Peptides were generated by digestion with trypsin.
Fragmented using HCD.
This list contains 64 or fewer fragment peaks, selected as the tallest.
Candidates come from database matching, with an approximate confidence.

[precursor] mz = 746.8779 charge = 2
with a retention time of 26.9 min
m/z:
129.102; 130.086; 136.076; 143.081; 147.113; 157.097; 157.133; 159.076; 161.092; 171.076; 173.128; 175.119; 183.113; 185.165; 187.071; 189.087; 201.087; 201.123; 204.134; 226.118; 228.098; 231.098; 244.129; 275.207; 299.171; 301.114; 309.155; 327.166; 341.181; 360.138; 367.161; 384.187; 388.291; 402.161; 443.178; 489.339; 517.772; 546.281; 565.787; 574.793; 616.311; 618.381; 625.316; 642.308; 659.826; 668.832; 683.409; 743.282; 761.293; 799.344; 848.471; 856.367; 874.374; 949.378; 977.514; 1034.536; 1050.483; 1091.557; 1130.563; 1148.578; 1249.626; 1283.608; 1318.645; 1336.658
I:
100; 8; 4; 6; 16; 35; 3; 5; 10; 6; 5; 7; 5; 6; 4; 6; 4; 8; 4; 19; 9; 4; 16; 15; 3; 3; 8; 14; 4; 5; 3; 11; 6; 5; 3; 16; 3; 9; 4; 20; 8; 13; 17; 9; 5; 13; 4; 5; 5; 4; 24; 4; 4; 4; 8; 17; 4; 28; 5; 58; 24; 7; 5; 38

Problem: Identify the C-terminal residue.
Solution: Lysine (K)

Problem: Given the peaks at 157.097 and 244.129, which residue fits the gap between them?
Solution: Spacing 87.032 -> serine (S), residue mass 87.032.

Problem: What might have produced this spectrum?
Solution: [Carbamyl]-ISTGGGETEETLKK (secure)

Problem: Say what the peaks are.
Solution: 129.102 [a1], 130.086 [y1-NH3], 147.113 [y1], 157.097 [b1], 159.076 [int(TG)], 161.092 [int(ST-CO)], 171.076 [int(ST-H2O)], 187.071 [int(GE)], 189.087 [int(ST)], 226.118 [b2-H2O], 231.098 [int(ET)], 244.129 [b2], 275.207 [y2], 301.114 [int(GGGE)], 327.166 [b3-H2O], 360.138 [int(ETE)], 384.187 [b4-H2O], 388.291 [y3], 489.339 [y4], 517.772 [y9++], 546.281 [y10++], 565.787 [y11-H2O++], 574.793 [y11++], 616.311 [y12-H2O++], 618.381 [y5], 625.316 [y12++], 659.826 [y13-H2O++], 668.832 [y13++], 848.471 [y7], 977.514 [y8], 1034.536 [y9], 1091.557 [y10], 1130.563 [y11-H2O], 1148.578 [y11], 1249.626 [y12], 1318.645 [y13-H2O], 1336.658 [y13]